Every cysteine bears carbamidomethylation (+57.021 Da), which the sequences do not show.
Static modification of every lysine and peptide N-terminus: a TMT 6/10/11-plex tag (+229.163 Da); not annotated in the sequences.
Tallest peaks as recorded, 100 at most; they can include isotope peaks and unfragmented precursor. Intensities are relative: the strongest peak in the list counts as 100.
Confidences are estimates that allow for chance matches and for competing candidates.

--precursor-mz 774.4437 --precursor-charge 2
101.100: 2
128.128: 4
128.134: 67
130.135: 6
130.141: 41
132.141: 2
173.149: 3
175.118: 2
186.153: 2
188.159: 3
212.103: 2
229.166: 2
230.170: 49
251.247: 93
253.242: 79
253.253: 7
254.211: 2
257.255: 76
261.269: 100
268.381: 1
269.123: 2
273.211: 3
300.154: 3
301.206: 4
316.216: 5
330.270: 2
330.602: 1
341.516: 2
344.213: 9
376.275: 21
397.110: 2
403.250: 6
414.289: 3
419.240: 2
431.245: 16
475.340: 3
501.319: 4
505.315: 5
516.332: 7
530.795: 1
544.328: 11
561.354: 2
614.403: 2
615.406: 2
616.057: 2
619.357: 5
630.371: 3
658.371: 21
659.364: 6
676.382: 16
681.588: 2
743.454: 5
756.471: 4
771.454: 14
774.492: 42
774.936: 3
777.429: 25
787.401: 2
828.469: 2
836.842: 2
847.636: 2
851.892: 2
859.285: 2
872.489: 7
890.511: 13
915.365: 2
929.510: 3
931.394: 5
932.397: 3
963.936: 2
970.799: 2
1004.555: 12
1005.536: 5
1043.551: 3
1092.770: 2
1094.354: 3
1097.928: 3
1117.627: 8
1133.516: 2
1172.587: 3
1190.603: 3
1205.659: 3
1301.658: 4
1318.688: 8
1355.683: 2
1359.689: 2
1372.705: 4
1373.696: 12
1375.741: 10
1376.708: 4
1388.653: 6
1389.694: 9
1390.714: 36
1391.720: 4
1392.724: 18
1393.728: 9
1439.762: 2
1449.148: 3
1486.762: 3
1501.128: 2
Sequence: NSLNLTGNEK, very strong
PTMs: only the fixed ones
Chemical formula: C60[13C]8H116N16[15N]2O22
Calculated mass: 1546.8721 Da
Precursor mass error: +0.5 ppm
Cleavages seen: 9 of 9
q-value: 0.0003
Protein match: Rootletin (MGAL_10B030738, A0A8B6DTX0)
Observed mass: 1546.873 Da
Peak annotations:
128.13  tag reporter
128.13  tag reporter
130.14  tag reporter
130.14  tag reporter
230.17  tag ion
316.22  a1
344.21  b1
376.28  y1
403.25  a2
431.25  b2
505.32  y2
516.33  a3
544.33  b3
619.36  y3
658.37  b4
676.38  y4
771.45  b5
777.43  y5
890.51  y6
1004.56  y7
1117.63  y8

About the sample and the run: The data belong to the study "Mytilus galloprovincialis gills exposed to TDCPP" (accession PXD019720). Source organism: Mytilus galloprovincialis. Conditions of this sample: run type: fraction series; material: gills; mixed conditions: control, solvent control (acetone) and TDCPP 10 µg/L at 7 and 28 days; extract: high pH reversed-phase peptide fraction; fraction: fraction 4. The protease used was trypsin. Spectrometer: LTQ Orbitrap Elite.